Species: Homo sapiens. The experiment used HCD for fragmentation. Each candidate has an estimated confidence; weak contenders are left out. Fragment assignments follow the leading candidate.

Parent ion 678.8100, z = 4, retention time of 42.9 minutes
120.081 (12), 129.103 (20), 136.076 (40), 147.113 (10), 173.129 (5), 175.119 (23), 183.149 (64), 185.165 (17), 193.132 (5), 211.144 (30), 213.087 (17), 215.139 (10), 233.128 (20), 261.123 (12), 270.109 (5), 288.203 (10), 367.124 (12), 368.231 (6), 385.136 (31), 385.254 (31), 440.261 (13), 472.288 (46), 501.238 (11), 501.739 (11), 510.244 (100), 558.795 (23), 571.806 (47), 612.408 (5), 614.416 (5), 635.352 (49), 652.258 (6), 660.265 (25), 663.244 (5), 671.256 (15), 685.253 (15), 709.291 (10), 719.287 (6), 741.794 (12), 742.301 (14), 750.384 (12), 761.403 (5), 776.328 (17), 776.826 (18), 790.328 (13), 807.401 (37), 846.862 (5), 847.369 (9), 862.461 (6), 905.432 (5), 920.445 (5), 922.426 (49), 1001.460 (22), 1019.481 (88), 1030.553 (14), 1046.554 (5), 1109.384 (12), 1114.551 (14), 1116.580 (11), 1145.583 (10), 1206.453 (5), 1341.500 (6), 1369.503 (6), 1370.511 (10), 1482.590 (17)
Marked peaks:
175.119,y_1
288.203,y_2
385.254,y_3
193.132,y_3(2+)
472.288,y_4
635.352,y_5
750.384,y_6
807.401,y_7
922.426,y_8
1019.481,y_9
510.244,y_9(2+)
211.144,b_2
709.291,b_12(2+)
847.369,b_14(2+)
368.231,y_3-NH3
501.238,y_9-H2O(2+)
1114.551,y_10-H2O
183.149,a_2
213.087,int PN[Deamidated]
233.128,int PY-CO
261.123,int PY
270.109,int PN[Deamidated]G
385.136,int PN[Deamidated]GD
136.076,immonium Y
501.739,y_9-H2O(2+) M+1
Peptide candidates:
#1 LPSC[Carbamidomethyl]EEKSC[Carbamidomethyl]DNPYIPN[Deamidated]GDYSPLR (prob. 0.90)
Mods: carbamidomethylation on C4, carbamidomethylation on C9 and deamidation on N16 | Molecular formula: C115H174N30O42S2 | Calculated mass: 2711.1843 Da | Bonds covered: 11 of 22 | Source protein: Complement factor H (CFH, P08603) | Residues: 259-281 | Species: Homo sapiens | Neutral mass: 2711.211 Da